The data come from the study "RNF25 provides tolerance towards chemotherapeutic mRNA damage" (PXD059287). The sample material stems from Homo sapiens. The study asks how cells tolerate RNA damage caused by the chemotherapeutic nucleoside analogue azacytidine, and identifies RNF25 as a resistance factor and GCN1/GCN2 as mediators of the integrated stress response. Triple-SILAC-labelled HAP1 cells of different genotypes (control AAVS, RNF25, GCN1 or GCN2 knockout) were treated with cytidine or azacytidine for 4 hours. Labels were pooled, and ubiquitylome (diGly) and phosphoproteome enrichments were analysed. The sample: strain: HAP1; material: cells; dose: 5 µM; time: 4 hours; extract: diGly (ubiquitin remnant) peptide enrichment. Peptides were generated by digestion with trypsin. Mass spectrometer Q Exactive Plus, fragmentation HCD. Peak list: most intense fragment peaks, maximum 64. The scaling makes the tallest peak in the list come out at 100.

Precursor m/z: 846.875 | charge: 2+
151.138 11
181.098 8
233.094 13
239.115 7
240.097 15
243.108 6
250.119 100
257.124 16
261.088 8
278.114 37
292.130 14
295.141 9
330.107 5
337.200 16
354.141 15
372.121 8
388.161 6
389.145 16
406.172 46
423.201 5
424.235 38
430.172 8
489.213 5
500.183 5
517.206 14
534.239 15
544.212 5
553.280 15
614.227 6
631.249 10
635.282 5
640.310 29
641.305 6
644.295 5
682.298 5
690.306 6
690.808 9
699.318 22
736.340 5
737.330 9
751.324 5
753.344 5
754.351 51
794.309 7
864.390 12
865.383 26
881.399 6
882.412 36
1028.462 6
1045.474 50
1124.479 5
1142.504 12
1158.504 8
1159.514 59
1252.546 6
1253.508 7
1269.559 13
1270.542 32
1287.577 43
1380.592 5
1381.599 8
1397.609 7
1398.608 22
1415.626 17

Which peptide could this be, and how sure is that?
NYQQNYQNSESGEK[Label:2H(4)] [confident, 99%]

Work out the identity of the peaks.
250.119 a2; 1159.514 y10; 754.351 y7; 1045.474 y9; 406.172 b3; 1287.577 y11; 424.235 y4; 278.114 b2; 882.412 y8; 1270.542 y11-NH3; 640.310 y6; 865.383 y8-NH3; 699.318 y12-H2O 2+; 1398.608 y12-NH3; 1415.626 y12; 389.145 b3-NH3; 257.124 internal-QQ; 337.200 y3; 553.280 y5; 534.239 b4; 517.206 b4-NH3; 292.130 internal-YQ; 1269.559 y11-H2O; 864.390 y8-H2O; 1142.504 y10-NH3; 151.138 y1; 631.249 b5-NH3; 737.330 y7-NH3; 261.088 b2-NH3; 794.309 b6-NH3; 1397.609 y12-H2O; 243.108 internal-QN; 388.161 b3-H2O; 1028.462 y9-NH3; 635.282 y11-H2O 2+; 736.340 y7-H2O; 644.295 y11 2+

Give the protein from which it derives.
Y-box-binding protein 1 (YBX1, P67809), residues 157 to 170.

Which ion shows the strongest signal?
m/z 250.119 = a2; the first 2 residues (NY), charge 1+, minus CO.